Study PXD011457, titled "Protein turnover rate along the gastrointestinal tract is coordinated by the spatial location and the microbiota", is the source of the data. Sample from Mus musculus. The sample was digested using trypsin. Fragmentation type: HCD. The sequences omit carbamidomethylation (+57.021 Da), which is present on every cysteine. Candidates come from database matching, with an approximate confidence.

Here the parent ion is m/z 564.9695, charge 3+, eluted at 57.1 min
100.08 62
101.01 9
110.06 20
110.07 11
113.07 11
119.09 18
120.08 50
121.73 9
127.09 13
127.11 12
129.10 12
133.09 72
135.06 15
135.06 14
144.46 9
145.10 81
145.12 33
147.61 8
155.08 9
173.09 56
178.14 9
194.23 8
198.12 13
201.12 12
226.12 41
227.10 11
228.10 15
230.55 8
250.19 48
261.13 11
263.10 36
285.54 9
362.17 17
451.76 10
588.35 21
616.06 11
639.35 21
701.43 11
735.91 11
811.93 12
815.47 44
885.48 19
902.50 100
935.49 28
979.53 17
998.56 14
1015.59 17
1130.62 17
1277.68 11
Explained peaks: 588.35 (y5), 701.43 (y6 +L), 815.47 (y7 +N), 902.50 (y8 +S), 451.76 (y8²⁺), 1015.59 (y9 +I), 1130.62 (y10 +D), 1277.68 (y11 +F), 639.35 (y11²⁺), 173.09 (b2 +AT), 129.10 (y1-H2O), 885.48 (y8-NH3), 998.56 (y9-NH3), 155.08 (b2-H2O), 145.10 (a2), 201.12 (internal IS), 263.10 (internal FD), 362.17 (internal VFD), 120.08 (immonium F)
Possible identities: {"ATGSVFDISNLDRLGK": "99%"}
Mods: none; Calculated monoisotopic mass: 1691.8842 Da; Mass error: +1.4 ppm; Bonds covered: 8 of 15; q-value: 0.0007; Specificity: one end was not made by the enzyme; Residues whose order the peaks leave open: A1-T2, G3-V5, D12-K16